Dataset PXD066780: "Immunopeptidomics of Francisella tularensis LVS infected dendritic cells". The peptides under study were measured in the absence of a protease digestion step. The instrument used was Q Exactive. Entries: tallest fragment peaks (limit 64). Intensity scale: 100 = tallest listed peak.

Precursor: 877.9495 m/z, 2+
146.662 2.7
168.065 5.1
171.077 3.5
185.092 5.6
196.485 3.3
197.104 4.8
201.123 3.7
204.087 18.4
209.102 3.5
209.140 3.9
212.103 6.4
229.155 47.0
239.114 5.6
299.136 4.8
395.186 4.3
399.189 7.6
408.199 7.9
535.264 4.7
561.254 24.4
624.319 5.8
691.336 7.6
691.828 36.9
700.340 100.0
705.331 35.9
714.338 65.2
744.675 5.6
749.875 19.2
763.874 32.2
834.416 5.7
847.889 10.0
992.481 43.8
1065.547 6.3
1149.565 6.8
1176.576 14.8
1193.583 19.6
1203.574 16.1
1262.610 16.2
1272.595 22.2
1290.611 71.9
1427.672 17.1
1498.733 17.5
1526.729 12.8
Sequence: LDSQYRASAPNSHVPL [90%]
Mods: none
Chemical formula: C76H119N23O25
Precursor mass error: +5.5 ppm
Intensity explained: 56%
Cleavages seen: 6 of 15
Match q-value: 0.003
Species: Mus musculus
Neutral mass: 1753.884 Da
Order not fixed by the main ion series: L1-A7, S8-A9, P10-N11, P15-L16
Assigned peaks: 201.123 = a(2); 212.103 = internal-PN; 229.155 = y(2); 299.136 = internal-PNS; 535.264 = internal-SQYR; 705.331 = b(13)-H2O++; 714.338 = b(13)++; 763.874 = b(14)++; 834.416 = b(7); 992.481 = b(9); 1203.574 = b(11); 1262.610 = a(12); 1272.595 = b(12)-H2O; 1290.611 = b(12); 1427.672 = b(13); 1498.733 = a(14); 1526.729 = b(14)